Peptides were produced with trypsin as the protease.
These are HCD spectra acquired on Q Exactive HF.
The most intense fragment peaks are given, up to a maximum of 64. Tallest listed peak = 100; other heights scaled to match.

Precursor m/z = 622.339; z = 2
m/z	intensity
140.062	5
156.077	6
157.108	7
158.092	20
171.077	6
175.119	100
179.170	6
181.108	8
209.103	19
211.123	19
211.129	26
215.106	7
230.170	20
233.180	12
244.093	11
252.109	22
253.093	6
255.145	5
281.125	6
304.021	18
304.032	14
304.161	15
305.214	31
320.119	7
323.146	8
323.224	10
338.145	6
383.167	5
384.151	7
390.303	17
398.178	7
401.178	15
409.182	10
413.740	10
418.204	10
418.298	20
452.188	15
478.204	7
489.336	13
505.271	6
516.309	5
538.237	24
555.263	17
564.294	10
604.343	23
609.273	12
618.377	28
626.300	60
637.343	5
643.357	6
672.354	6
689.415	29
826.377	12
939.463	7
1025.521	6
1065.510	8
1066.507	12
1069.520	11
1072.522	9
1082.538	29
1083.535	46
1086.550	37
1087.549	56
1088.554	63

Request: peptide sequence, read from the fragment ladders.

In neutral form, the 2+ precursor at m/z 622.339 has a mass of 1242.663 Da.

y series, read from the C-terminus, beginning at water plus a proton (19.018):
y1 175.119: +156.101 = R
y2 304.161: +129.042 = E
y3 418.204: +114.043 = N
y4 555.263: +137.059 = H
y5 626.300: +71.037 = A
y7 826.377: +200.077 = a gap that may be A + E (this step gives no order)
From the last y ion up to MH+: 417.29 = L/I with the terminal +304.21

Start at 1.007 (a proton) and follow the b series from the N-terminus:
b1 418.298: +417.291 = L/I with the terminal +304.21
b2 489.336: +71.038 = A
b3 618.377: +129.041 = E
b4 689.415: +71.038 = A

The peptide [TMTpro]-LAEAHNER is the match, with a theoretical mass of 1242.664 Da. Note that the steps do not separate L from I.

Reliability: firm
Ion assignments:
y1	175.12
y5	626.30
tag ion	305.21
b4	689.42
b3	618.38
y4-NH3	538.24
y1-NH3	158.09
b1	418.30
y4	555.26
a1	390.30
y3-NH3	401.18
EAHN internal	452.19
y2	304.16
b2	489.34
y7	826.38
y5-NH3	609.27
y3	418.20
b5++	413.74
AEAH internal	409.18
AHN internal	323.15
y1-H2O	157.11
EAH internal	338.15